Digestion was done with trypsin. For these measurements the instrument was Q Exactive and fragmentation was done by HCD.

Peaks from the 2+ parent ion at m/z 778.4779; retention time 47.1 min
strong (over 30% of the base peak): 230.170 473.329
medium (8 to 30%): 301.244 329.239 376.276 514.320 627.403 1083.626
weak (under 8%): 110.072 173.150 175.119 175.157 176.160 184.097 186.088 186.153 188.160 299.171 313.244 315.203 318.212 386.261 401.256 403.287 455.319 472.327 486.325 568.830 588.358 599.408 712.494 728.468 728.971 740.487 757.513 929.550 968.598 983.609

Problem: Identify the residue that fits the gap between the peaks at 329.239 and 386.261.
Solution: Taking the difference yields 57.022, in agreement with glycine (G), residue mass 57.021.

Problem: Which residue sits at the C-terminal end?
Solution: Lysine, symbol K.

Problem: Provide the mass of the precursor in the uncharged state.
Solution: The expression (m/z − 1.00728) × 2 evaluates to 1554.941 Da.

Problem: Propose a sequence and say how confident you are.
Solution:
  [TMT6plex]-VGQLLK[Succinyl]DPK[TMT6plex] (prob. 90%)

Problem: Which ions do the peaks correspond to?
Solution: 376.276 [y1], 473.329 [y2], 588.358 [y3], 929.550 [y5], 329.239 [b1], 386.261 [b2], 514.320 [b3], 627.403 [b4], 740.487 [b5], 968.598 [b6], 1083.626 [b7], 455.319 [y2-H2O], 301.244 [a1], 486.325 [a3], 599.408 [a4], 712.494 [a5], 186.088 [int. GQ], 299.171 [int. GQL], 230.170 [whole tag]

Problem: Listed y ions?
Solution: y1, y2, y3 and y5.

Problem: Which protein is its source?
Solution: ATP synthase peripheral stalk subunit OSCP, mitochondrial (Atp5po, Q9DB20), residues 65 to 73.

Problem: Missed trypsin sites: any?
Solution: No missed cleavages.